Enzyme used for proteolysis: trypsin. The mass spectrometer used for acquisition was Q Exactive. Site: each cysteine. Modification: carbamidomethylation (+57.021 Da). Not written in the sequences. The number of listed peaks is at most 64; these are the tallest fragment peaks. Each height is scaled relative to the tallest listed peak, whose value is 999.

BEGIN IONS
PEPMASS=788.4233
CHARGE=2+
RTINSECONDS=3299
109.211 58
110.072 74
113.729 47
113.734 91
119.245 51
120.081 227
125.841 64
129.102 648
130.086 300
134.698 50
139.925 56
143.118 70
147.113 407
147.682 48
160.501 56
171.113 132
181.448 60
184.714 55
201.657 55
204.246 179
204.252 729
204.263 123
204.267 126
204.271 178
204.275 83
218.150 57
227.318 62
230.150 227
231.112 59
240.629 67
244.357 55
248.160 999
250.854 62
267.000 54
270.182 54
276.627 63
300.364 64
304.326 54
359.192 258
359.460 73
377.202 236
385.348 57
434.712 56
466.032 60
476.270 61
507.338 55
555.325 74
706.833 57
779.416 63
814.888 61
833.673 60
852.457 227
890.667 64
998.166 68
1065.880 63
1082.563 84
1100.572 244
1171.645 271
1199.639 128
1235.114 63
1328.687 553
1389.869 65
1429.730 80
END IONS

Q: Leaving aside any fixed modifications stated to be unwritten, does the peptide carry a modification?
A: No.

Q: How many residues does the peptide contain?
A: 14 residues long.

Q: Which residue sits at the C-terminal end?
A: Lysine (K).

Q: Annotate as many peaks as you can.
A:
y2: 248.16
y1-18: 129.10
b12: 1328.69
y1: 147.11
y1-17: 130.09
a11: 1171.65
y3-18: 359.19
b10: 1100.57
y3: 377.20
Imm-F: 120.08
y2-18: 230.15
b8: 852.46
b2: 171.11
b11: 1199.64
b10-18: 1082.56
b13: 1429.73
b5: 555.33
a2: 143.12
precursor-18^2+: 779.42
y4: 476.27
b3: 270.18

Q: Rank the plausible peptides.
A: GLVERPAEFTVETK
P(correct): 0.99

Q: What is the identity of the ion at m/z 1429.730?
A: The peak at m/z 1429.730 comes from b13, that is, the first 13 residues (GLVERPAEFTVET), charge 1+.

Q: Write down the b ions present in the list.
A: b2, b3, b5, b8, b10, b11, b12 and b13.